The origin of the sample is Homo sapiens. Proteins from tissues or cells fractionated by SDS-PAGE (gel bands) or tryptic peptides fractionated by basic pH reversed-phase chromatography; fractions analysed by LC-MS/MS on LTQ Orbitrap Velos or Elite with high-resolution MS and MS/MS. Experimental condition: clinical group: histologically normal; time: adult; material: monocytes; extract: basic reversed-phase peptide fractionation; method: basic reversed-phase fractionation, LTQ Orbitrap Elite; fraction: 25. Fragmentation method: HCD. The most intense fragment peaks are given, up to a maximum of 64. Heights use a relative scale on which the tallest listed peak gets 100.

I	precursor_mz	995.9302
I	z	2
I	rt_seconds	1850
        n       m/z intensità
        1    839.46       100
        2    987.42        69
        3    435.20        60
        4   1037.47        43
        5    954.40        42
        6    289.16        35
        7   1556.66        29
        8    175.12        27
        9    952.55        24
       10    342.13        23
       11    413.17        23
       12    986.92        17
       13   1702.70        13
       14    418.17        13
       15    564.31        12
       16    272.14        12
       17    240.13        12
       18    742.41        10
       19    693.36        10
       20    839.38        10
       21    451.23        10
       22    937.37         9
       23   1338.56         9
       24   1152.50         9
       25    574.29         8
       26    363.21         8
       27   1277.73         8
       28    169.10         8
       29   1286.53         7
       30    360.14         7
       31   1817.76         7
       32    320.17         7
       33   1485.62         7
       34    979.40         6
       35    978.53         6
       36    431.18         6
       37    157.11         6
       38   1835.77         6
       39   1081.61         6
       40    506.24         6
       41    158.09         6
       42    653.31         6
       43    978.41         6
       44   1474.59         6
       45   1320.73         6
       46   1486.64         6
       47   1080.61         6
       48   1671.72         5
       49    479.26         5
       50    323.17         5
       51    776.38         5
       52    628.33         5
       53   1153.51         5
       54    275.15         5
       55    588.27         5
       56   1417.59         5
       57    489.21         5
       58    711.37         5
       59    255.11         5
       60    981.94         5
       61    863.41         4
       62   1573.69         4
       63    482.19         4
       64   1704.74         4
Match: RYDAFGEDSSSAMGVENR
Estimated probability: 0.99
Mods: none | Formula: C81H123N25O32S | Calculated mass: 1989.8487 Da | Precursor error: -1.4 ppm | Backbone bonds with an ion: 13 of 17 | From protein: Nucleolar protein 58 (NOP58, Q9Y2X3) | Measured neutral mass: 1989.846 Da | Residues whose order the peaks leave open: R1-Y2, G6-E7, V15-E16
Marked peaks: 157.11 -> y1-18, 158.09 -> y1-17, 175.12 -> y1, 272.14 -> y2-17, 289.16 -> y2, 320.17 -> b2, 418.17 -> b3-17, 435.20 -> b3, 489.21 -> b4-17, 506.24 -> b4, 574.29 -> y5, 653.31 -> b5, 776.38 -> y7, 863.41 -> y8, 937.37 -> b8-17, 954.40 -> b8, 986.92 -> prec-18^2, 987.42 -> prec-17^2, 1037.47 -> y10, 1152.50 -> y11, 1286.53 -> b12, 1338.56 -> y13, 1474.59 -> b14, 1485.62 -> y14, 1556.66 -> y15, 1702.70 -> b16